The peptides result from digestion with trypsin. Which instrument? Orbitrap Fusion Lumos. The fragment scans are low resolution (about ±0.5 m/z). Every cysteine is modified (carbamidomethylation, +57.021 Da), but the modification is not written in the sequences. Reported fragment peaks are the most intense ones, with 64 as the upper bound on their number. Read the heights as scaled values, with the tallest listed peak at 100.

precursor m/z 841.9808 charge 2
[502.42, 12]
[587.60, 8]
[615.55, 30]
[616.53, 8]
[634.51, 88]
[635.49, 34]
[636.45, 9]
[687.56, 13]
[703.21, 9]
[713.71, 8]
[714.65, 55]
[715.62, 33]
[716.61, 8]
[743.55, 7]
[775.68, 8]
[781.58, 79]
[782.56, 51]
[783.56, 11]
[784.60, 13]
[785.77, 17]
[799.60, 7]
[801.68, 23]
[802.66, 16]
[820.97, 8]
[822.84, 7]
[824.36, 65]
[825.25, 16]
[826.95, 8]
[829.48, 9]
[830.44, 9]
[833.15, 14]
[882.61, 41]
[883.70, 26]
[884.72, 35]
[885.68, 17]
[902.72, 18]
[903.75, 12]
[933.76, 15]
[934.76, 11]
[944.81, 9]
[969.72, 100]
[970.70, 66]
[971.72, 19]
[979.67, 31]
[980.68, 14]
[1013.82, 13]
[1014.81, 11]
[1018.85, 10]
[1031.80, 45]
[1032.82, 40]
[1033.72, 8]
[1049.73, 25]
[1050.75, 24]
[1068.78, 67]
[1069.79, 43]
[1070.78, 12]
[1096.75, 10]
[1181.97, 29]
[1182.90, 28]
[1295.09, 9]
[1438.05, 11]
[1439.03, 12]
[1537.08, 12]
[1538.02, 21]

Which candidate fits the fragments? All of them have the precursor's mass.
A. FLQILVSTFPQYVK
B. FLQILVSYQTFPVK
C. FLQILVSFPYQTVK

It is A, FLQILVSTFPQYVK. Totals of matched b and y ions: 15 for A, 11 for B and 11 for C.

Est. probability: 0.99
Assigned peaks:
502.42 b4
587.60 a5
615.55 b5
634.51 y5
635.49 y5 isotope
714.65 b6
715.62 b6 isotope
781.58 y6
782.56 y6 isotope
784.60 b7-NH3
801.68 b7
833.15 p-H2O++
882.61 y7
883.70 y7 isotope
884.72 b8-H2O
902.72 b8
903.75 b8 isotope
969.72 y8
970.70 y8 isotope
1031.80 b9-H2O
1049.73 b9
1068.78 y9
1069.79 y9 isotope
1438.05 b12
1439.03 b12 isotope
1537.08 b13